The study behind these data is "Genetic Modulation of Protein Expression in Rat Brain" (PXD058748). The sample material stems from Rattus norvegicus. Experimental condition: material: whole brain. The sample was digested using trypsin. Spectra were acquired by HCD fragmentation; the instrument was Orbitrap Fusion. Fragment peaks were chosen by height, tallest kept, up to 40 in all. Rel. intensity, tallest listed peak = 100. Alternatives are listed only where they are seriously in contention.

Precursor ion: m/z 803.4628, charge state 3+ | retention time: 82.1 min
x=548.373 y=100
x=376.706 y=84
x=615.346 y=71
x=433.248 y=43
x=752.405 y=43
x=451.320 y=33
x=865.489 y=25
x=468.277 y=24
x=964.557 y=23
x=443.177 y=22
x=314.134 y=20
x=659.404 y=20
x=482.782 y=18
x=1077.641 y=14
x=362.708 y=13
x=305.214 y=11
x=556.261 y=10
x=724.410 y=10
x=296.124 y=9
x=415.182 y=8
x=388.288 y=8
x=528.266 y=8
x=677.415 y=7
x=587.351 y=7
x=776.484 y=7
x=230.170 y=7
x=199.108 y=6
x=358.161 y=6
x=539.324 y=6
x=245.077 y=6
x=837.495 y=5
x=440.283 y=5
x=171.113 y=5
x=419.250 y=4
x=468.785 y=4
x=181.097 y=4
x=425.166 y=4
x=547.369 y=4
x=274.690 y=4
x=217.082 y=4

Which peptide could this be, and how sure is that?
(+304.21)-YFHLVLPTDELVEPK(+304.21) (confidence 0.99)

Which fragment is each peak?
{"171.113": "internal PT-CO", "181.097": "internal PT-H2O", "199.108": "internal PT", "217.082": "internal TD", "245.077": "internal DE", "274.690": "y2++", "296.124": "internal PTD-H2O", "305.214": "intact tag", "314.134": "internal PTD", "358.161": "internal DEL", "376.706": "b3++", "433.248": "b4++", "440.283": "a1", "443.177": "internal PTDE", "451.320": "y1", "468.277": "b1", "482.782": "b5++", "539.324": "b6++", "548.373": "y2", "556.261": "internal PTDEL", "587.351": "a2", "615.346": "b2", "659.404": "y3-H2O", "677.415": "y3", "724.410": "a3", "752.405": "b3", "776.484": "y4", "837.495": "a4", "865.489": "b4", "964.557": "b5", "1077.641": "b6"}